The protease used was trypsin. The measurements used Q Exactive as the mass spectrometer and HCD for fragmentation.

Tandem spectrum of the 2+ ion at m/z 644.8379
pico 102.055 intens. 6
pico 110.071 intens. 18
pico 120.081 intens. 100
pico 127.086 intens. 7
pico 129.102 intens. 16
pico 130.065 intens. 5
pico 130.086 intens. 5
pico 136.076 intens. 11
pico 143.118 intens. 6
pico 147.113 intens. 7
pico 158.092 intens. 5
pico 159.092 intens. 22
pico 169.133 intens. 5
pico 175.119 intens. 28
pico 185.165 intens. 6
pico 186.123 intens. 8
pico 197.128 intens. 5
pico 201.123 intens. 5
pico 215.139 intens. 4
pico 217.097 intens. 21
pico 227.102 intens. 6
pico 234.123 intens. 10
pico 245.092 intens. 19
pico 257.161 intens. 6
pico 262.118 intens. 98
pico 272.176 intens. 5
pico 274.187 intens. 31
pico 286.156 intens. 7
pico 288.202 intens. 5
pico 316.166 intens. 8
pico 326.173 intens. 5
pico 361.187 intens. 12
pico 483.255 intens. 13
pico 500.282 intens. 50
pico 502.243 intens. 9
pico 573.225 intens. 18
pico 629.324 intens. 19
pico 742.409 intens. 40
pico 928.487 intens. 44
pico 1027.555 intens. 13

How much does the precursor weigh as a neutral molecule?
The neutral mass is 1287.661 Da, from (m/z − 1.00728) × 2.

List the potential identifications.
FNVWLEPEVR
Confidence in the match: almost certain
Next best: n/a

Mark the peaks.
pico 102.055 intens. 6 immonium E
pico 110.071 intens. 18 ?
pico 120.081 intens. 100 immonium F
pico 127.086 intens. 7 ?
pico 129.102 intens. 16 ?
pico 130.065 intens. 5 ?
pico 130.086 intens. 5 ?
pico 136.076 intens. 11 ?
pico 143.118 intens. 6 ?
pico 147.113 intens. 7 ?
pico 158.092 intens. 5 y1-NH3+
pico 159.092 intens. 22 immonium W
pico 169.133 intens. 5 ?
pico 175.119 intens. 28 y1+
pico 185.165 intens. 6 ?
pico 186.123 intens. 8 ?
pico 197.128 intens. 5 ?
pico 201.123 intens. 5 ?
pico 215.139 intens. 4 ?
pico 217.097 intens. 21 ?
pico 227.102 intens. 6 int. EP
pico 234.123 intens. 10 a2+
pico 245.092 intens. 19 b2-NH3+
pico 257.161 intens. 6 y2-NH3+
pico 262.118 intens. 98 b2+
pico 272.176 intens. 5 ?
pico 274.187 intens. 31 y2+
pico 286.156 intens. 7 int. VW
pico 288.202 intens. 5 ?
pico 316.166 intens. 8 ?
pico 326.173 intens. 5 int. PEV
pico 361.187 intens. 12 b3+
pico 483.255 intens. 13 y4-NH3+
pico 500.282 intens. 50 y4+
pico 502.243 intens. 9 ?
pico 573.225 intens. 18 ?
pico 629.324 intens. 19 y5+
pico 742.409 intens. 40 y6+
pico 928.487 intens. 44 y7+
pico 1027.555 intens. 13 y8+

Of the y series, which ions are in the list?
y1, y2, y4, y5, y6, y7 and y8.

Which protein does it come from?
UDP-N-acetylenolpyruvoylglucosamine reductase (murB, Q8X711), residues 318 to 327.

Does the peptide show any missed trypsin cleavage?
No missed sites.